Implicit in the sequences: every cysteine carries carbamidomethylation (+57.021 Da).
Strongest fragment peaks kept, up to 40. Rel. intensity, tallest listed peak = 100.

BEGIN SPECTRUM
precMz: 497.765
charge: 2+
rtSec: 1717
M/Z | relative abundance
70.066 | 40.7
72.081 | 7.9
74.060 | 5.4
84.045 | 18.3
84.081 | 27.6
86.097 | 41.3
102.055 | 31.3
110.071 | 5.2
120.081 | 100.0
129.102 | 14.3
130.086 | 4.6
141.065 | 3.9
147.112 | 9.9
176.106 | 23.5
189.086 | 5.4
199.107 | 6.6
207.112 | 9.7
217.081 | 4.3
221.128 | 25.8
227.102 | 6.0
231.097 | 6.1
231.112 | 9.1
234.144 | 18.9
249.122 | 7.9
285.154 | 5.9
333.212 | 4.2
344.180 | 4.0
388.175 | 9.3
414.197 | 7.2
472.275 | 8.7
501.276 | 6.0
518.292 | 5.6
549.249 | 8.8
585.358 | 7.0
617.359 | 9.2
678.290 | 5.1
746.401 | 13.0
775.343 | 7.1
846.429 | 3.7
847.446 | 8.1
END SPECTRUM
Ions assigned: [(147.11, "y1 +K"), (234.14, "y2 +S"), (333.21, "y3 +V"), (518.29, "y5 +NA"), (617.36, "y6 +V"), (746.40, "y7 +E"), (847.45, "y8 +T"), (249.12, "b2 +FT"), (129.10, "y1-H2O"), (130.09, "y1-NH3"), (231.11, "b2-H2O"), (221.13, "a2"), (231.10, "int(TE)"), (285.15, "int(VNA)"), (414.20, "int(EVNA)"), (72.08, "imm(V)"), (74.06, "imm(T)"), (84.05, "imm(E-H2O)"), (84.08, "imm(K-NH3)"), (102.06, "imm(E)"), (120.08, "imm(F)")]
Proposed peptide: FTEVNAVSK
Confidence in the match: 0.99
Modifications: none
Molecular formula: C44H71N11O15
Calculated mass: 993.5131 Da
Intensity explained: 62%
Backbone bonds with an ion: 7 of 8
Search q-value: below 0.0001
Source protein: Periplakin (PPL, A0A671V0I1)
Location: 846-854
Organism: Sparus aurata
Stretches of unproven order: N5-A6

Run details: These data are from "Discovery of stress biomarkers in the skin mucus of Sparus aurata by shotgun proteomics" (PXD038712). The analysed material came from Sparus aurata. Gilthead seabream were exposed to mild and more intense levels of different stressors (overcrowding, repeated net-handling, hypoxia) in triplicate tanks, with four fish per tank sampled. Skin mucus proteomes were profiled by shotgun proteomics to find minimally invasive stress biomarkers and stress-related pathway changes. Peptides were generated by digestion with trypsin. Data were collected on Q Exactive.